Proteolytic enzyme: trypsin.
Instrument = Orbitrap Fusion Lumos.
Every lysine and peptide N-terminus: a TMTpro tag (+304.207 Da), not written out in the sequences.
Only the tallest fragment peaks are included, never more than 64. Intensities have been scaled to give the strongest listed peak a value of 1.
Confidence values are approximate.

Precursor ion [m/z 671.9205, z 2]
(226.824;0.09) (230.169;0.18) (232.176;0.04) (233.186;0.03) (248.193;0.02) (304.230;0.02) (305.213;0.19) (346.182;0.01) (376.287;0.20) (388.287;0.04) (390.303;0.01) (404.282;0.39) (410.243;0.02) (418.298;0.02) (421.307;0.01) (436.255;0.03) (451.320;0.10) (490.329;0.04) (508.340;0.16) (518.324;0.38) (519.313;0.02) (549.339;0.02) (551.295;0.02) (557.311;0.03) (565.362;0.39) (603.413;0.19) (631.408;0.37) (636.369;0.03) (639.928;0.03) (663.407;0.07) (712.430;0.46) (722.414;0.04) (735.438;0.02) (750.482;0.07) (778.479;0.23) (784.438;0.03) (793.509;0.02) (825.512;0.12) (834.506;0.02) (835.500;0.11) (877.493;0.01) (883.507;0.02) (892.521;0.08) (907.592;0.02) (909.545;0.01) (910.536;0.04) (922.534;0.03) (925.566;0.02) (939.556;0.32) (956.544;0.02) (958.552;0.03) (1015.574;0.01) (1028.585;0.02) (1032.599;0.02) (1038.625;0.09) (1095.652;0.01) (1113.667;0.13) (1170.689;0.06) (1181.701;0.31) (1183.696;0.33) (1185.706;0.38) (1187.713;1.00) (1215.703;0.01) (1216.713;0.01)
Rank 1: VNIFGGK, 0.99
Molecular formula: C50[13C]14H105N11[15N]4O15 | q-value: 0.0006 | Neutral mass: 1341.826 Da | Order taken from the database: none
Identified fragments:
cleaved tag 305.213
a1 376.287
b1 404.282
y1 451.320
a2 490.329
y2 508.340
b2 518.324
y3 565.362
a3 603.413
b3 631.408
p-NH3++ 663.407
y4 712.430
a4 750.482
b4 778.479
y5 825.512
b5 835.500
b6 892.521
y6-NH3 922.534
y6 939.556